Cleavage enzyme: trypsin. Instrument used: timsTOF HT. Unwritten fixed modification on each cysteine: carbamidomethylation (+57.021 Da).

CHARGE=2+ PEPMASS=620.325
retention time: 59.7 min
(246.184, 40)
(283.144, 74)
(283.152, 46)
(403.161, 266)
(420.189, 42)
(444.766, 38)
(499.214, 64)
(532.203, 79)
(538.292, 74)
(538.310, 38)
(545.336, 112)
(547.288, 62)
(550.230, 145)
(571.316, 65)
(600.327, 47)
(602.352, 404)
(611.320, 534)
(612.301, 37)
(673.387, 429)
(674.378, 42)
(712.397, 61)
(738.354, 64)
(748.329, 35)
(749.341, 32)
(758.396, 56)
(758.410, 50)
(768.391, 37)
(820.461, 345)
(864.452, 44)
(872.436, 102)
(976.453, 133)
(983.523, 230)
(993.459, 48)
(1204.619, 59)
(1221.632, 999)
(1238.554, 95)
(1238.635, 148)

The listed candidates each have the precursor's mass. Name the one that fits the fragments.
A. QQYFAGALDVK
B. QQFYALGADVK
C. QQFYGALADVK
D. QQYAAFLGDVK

Option A. Counting the matched b and y ions gives 7 for A, 4 for B, 4 for C and 4 for D.

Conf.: high
Fragment assignments:
| m/z | ion |
|---|---|
| 246.184 | y2 |
| 403.161 | b3-NH3 |
| 420.189 | b3 |
| 545.336 | y5 |
| 547.288 | y10-H2O++ |
| 550.230 | b4-NH3 |
| 602.352 | y6 |
| 611.320 | prec-H2O++ |
| 673.387 | y7 |
| 748.329 | b7-H2O |
| 820.461 | y8 |
| 976.453 | b9-H2O |
| 983.523 | y9 |